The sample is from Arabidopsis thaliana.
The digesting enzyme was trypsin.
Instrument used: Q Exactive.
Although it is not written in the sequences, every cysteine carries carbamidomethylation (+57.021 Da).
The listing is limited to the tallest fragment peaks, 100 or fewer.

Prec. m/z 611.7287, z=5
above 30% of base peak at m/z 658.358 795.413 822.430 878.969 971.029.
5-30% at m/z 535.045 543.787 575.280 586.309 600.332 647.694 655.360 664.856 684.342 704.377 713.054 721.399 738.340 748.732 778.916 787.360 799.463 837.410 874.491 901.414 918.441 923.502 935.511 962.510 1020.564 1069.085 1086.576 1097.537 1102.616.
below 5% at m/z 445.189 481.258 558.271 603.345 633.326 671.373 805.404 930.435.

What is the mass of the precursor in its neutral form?
The expression (m/z − 1.00728) × 5 evaluates to 3053.607 Da.

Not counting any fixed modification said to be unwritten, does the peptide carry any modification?
No modification to report.

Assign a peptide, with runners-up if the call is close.
VALFNSDGNPVAILSDIEIYKHPKEER
How sure: 99%

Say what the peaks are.
ion	m/z
y13++	822.43
y14++	878.97
y16++	971.03
y6	795.41
y5	658.36
y12++	778.92
y10++	664.86
y15++	935.51
y18++	1069.09
b9	918.44
y14+++	586.31
y7	923.50
y16+++	647.69
y9++	600.33
y8	1086.58
y11++	721.40
y8++	543.79
y18+++	713.05
b9-NH3	901.41
b11-NH3	1097.54
y16-NH3++	962.51
y17++	1020.56
b8-NH3	787.36
y11+++	481.26

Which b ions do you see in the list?
b9.

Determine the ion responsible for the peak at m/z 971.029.
Ion: y16++. m/z: 971.029. Corresponds to the last 16 residues (AILSDIEIYKHPKEER), charge 2+.